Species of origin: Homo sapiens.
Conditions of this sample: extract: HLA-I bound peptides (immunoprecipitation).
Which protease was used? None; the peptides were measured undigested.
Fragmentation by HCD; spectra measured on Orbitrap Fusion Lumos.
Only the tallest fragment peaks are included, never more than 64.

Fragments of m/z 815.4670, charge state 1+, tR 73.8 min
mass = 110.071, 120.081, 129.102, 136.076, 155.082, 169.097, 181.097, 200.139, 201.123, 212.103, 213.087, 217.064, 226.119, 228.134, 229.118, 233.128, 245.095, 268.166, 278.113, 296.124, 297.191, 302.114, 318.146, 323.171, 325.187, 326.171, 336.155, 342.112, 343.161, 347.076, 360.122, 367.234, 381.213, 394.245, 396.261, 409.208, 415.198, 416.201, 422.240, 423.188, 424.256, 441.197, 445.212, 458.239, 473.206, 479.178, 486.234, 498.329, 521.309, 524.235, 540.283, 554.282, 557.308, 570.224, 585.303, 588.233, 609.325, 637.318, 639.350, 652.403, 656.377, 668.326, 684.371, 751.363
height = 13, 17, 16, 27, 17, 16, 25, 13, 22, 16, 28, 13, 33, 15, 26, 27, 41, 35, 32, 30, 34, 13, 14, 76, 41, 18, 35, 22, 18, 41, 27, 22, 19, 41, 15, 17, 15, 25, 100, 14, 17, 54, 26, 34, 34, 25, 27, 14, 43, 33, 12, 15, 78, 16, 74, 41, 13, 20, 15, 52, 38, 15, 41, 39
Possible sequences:
1. YPGPAVVL 0.99
Elemental formula: C40H62N8O10
Calculated mass: 814.4589 Da
Share of listed intensity explained: 24%
Backbone bonds with an ion: 6 of 7
From protein: RNA polymerase II-associated protein 1 (RPAP1, Q9BWH6)
Protein positions: 556-563
Organism: Homo sapiens
Measured neutral mass: 814.460 Da
Residues the ladder does not order: P2-G3
Peak labels: 136.076 immonium Y; 233.128 a(2); 318.146 b(3); 415.198 b(4); 458.239 a(5); 486.234 b(5); 498.329 y(5); 557.308 a(6); 585.303 b(6); 652.403 y(7); 656.377 a(7); 684.371 b(7)